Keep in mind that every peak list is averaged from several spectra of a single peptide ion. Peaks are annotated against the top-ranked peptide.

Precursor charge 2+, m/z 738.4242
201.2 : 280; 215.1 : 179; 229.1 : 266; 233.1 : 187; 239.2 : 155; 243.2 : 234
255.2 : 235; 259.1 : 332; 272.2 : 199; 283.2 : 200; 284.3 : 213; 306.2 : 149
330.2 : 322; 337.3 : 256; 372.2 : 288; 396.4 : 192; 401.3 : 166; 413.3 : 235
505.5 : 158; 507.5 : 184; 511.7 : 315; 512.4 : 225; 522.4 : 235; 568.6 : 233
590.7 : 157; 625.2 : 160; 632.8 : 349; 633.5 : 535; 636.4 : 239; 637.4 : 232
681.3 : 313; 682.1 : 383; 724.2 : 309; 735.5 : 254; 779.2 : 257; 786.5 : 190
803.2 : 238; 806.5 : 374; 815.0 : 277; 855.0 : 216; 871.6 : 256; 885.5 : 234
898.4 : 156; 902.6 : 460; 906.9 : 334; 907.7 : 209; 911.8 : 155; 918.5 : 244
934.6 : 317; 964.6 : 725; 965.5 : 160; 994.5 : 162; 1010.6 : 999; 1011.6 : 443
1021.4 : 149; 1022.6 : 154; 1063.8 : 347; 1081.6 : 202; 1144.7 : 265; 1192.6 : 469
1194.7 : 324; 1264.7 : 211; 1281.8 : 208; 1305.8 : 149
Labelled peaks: 201.2 y2-NH3, 284.3 b3, 337.3 y3, 413.3 b4, 507.5 y5, 636.4 y6, 735.5 y7, 806.5 y8, 934.6 y9, 1022.6 b10-H2O, 1063.8 y10, 1192.6 y11, 1305.8 y12
Putative IDs:
- VALEEQAVEAVL[Label:13C(6)]AK (prob. 99%)
PTMs: a heavy SILAC label on L12
Elemental formula: C59[13C]6H112N16O22
Calculated monoisotopic mass: 1474.8338 Da
Cleavages seen: 9 of 13
Protein: Trigger factor (tig, P0A850)
Location: 401-414
Species: Escherichia coli
Order taken from the database: V1-A2, A10-V11, L12-K14

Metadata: The sample material stems from Escherichia coli. These are HCD spectra. Fragment tolerance: 0.5 m/z.